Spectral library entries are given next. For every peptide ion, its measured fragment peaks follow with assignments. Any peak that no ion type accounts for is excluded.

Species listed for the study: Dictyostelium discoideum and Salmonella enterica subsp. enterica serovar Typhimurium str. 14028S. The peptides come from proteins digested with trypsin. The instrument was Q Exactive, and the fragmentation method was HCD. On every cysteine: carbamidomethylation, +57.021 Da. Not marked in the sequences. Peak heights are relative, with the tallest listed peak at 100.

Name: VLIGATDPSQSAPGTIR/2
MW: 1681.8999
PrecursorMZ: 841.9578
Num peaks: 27
129.066 2 GA internal
171.112 3 IG internal
175.118 9 y1
185.164 27 a2
213.159 41 b2
230.112 2 GAT internal
242.148 7 IGA internal
272.158 2 GTI internal
288.203 2 y2
326.242 3 b3
345.139 3 GATD internal
355.231 2 LIGA internal
383.264 3 b4
498.267 2 y10-H2O^2
507.269 16 y10^2
543.323 34 y5
614.356 6 y6
701.392 13 y7
726.863 2 y15-H2O^2
735.871 2 y15^2
829.445 3 y8
916.469 7 y9
1013.533 100 y10
1128.554 23 y11
1229.615 28 y12
1300.641 10 y13
1357.668 28 y14
Estimated confidence: 99%